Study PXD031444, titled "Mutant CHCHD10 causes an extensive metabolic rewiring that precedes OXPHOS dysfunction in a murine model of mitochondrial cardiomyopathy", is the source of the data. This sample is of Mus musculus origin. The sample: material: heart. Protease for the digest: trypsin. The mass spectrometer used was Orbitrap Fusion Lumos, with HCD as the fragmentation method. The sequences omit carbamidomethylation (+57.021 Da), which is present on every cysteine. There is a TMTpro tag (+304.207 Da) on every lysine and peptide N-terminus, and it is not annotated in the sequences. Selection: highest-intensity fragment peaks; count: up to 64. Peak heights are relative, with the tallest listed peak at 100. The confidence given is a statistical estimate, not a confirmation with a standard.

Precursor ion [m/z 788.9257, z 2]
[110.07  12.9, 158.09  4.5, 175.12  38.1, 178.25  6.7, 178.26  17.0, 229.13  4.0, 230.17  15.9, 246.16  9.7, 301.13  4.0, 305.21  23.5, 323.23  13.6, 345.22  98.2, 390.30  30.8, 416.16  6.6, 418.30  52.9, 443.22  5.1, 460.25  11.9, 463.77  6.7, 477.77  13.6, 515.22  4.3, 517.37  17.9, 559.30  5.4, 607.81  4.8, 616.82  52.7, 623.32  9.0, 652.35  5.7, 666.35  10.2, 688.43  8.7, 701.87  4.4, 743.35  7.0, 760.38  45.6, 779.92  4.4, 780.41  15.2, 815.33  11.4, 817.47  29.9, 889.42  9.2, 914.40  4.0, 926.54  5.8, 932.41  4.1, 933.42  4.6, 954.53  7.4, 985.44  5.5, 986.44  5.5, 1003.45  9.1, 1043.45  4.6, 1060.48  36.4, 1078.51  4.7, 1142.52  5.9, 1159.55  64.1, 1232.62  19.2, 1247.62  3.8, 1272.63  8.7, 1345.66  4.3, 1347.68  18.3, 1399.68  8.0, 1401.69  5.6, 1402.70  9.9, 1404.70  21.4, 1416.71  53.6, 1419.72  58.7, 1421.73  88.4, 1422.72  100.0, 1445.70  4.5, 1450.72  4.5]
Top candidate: IVGNEHYDVAR (prob. 0.99)
Modified residues: only the fixed ones | Formula: C63[13C]7H110N18[15N]2O21 | Precursor mass error: +2.4 ppm | Explained intensity: 59% | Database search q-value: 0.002 | Measured neutral mass: 1575.837 Da | Cleavage: one end was not made by the enzyme | Order not shown by the fragments: none
Peaks accounted for: 110.07 is Imm-H | 158.09 is y_1-NH3+ | 175.12 is y_1+ | 229.13 is y_2-NH3+ | 246.16 is y_2+ | 301.13 is internal HY | 305.21 is whole tag | 345.22 is y_3+ | 390.30 is a_1+ | 416.16 is internal HYD | 418.30 is b_1+ | 443.22 is y_4-NH3+ | 460.25 is y_4+ | 477.77 is b_6++ | 515.22 is internal HYDV | 517.37 is b_2+ | 559.30 is b_7++ | 607.81 is b_8-H2O++ | 616.82 is b_8++ | 623.32 is y_5+ | 666.35 is b_9++ | 688.43 is b_4+ | 701.87 is b_10++ | 743.35 is y_6-NH3+ | 760.38 is y_6+ | 779.92 is precursor-H2O++ | 780.41 is precursor-NH3++ | 817.47 is b_5+ | 889.42 is y_7+ | 926.54 is a_6+ | 954.53 is b_6+ | 985.44 is y_8-H2O+ | 986.44 is y_8-NH3+ | 1003.45 is y_8+ | 1043.45 is y_9-NH3+ | 1060.48 is y_9+ | 1142.52 is y_10-NH3+ | 1159.55 is y_10+ | 1232.62 is b_8+